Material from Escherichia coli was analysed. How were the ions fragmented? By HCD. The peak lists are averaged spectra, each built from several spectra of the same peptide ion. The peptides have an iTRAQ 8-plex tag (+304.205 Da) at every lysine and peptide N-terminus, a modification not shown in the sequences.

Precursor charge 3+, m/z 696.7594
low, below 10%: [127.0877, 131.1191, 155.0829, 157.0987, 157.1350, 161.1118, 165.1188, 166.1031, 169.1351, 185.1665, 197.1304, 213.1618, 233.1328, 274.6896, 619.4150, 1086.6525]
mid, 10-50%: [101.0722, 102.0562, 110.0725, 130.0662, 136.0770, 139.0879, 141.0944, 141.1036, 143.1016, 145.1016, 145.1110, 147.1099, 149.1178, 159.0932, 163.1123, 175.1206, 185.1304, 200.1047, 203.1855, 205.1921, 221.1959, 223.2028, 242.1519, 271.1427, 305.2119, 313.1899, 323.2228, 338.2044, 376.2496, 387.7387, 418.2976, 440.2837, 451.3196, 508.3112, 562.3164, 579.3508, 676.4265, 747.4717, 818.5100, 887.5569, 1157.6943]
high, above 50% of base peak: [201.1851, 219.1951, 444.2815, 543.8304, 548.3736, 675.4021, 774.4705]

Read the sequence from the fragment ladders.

From precursor m/z 696.7594 and charge 3+, the neutral mass comes to 2087.256 Da.

In the y series, reading runs from the C-terminus and begins at water plus a proton (19.018):
y1 451.3196: +432.3018 = K(+304.21)
y2 548.3736: +97.0540 = P
y3 619.4150: +71.0414 = A
y4 676.4265: +57.0115 = G
y5 747.4717: +71.0452 = A
y6 818.5100: +71.0383 = A
Delta mass, final y ion to intact peptide (MH+): 1269.75 = residues not identified by this step

b ladder, starting at 1.007 for a proton, read from the N-terminus:
b1 376.2496: +375.2423 = A with the terminal +304.21
b 562.3164: +186.0668 = a gap that may be W, or A + D, or E + G (this step gives no order)
b 675.4021: +113.0857 = L/I
b 774.4705: +99.0684 = V
b 887.5569: +113.0864 = L/I
b 1086.6525: +199.0956 = a gap that may be A + Q (this step gives no order)
b 1157.6943: +71.0418 = A

Joining the ladders at b 1157.6943 and y 818.5100: 113.07 = L/I

Combined: A[186.0668]LVL[199.0956]ALAAGAPK. These steps give only the mass of each gap. Each L may be isoleucine.

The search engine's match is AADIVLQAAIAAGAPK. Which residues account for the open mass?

Gap 186.0668 -> AD (186.064)
Gap 199.0956 -> QA (199.096)
Peptide mass: 2087.256 Da (calculated).

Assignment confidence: confident, 99%
Assigned peaks:
  451.3196 y1
  548.3736 y2
  274.6896 y2^2
  619.4150 y3
  676.4265 y4
  747.4717 y5
  818.5100 y6
  376.2496 b1
  562.3164 b3
  675.4021 b4
  774.4705 b5
  887.5569 b6
  1086.6525 b8
  1157.6943 b9
  200.1047 internal AAG
  271.1427 internal QAA
  313.1899 internal LQA
  101.0722 imm. Q
  305.2119 tag ion